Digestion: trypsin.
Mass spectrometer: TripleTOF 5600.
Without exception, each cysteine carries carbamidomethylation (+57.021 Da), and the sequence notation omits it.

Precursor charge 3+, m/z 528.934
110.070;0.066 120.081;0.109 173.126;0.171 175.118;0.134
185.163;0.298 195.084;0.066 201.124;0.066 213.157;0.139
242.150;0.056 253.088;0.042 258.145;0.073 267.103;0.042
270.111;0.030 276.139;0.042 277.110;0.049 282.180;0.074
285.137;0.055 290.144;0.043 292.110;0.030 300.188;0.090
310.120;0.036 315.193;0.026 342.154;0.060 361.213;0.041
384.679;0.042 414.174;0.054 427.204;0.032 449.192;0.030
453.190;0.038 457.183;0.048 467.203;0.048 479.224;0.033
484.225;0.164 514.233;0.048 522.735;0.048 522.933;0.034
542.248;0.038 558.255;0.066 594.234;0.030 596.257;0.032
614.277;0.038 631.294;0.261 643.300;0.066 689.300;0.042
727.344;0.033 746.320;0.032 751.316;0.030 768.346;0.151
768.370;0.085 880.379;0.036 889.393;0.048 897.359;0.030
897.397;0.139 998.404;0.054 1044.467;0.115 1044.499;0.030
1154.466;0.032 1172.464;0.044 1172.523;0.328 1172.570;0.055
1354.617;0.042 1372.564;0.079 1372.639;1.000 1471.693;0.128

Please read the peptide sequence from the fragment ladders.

The precursor is at m/z 528.934, its charge is 3+, and its neutral mass is 1583.780 Da.

y-ion series, C-terminus onward, starting at 19.018 (water plus a proton):
y1 175.118: +156.100 = R
y2 290.144: +115.026 = D
y3 427.204: +137.060 = H
y4 484.225: +57.021 = G
y5 631.294: +147.069 = F
y6 768.346: +137.052 = H
y7 897.397: +129.051 = E
y8 1044.467: +147.070 = F
y 1172.523: +128.056 = perhaps Q, or A + G (order unknown)
y 1372.639: +200.116 = perhaps L/I + S, or T + V (order unknown)
y 1471.693: +99.054 = V
Spacing between the final y ion and MH+: 113.09 = L/I

Here is the b series, read from the N-terminus and starting from a proton (1.007):
b2 213.157: +212.150 = perhaps L/I + V (order unknown)
b3 300.188: +87.031 = S

b 300.188 plus y 1172.523 differs from the neutral mass plus two protons by 113.08 = L/I

Combined: LVSL<128.056>FEHFGHDR. These steps give only the mass of each gap. Each L may be isoleucine.

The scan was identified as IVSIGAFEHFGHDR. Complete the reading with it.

GA weighs 128.059, for the gap of 128.056.
Whole peptide: calculated 1583.784 Da, measured 1583.780.

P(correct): 99%
Peak assignments: 110.070 is immonium H | 120.081 is immonium F | 173.126 is int. SI-CO | 175.118 is y_1 | 185.163 is a_2 | 195.084 is int. GH | 201.124 is int. SI | 213.157 is b_2 | 242.150 is int. IGA | 253.088 is int. HD | 258.145 is int. SIG | 282.180 is b_3-H2O | 285.137 is int. HF | 290.144 is y_2 | 300.188 is b_3 | 342.154 is int. HFG | 384.679 is y_6++ | 414.174 is int. FEH | 427.204 is y_3 | 449.192 is y_7++ | 457.183 is int. FGHD | 467.203 is y_4-NH3 | 484.225 is y_4 | 522.735 is y_8++ | 522.933 is prec-H2O+++ | 558.255 is y_9++ | 614.277 is y_5-NH3 | 631.294 is y_5 | 643.300 is y_11++ | 727.344 is y_13-H2O++ | 751.316 is y_6-NH3 | 768.346 is y_6 | 880.379 is y_7-NH3 | 897.397 is y_7 | 1044.467 is y_8 | 1172.523 is y_10 | 1354.617 is y_12-H2O | 1372.639 is y_12 | 1471.693 is y_13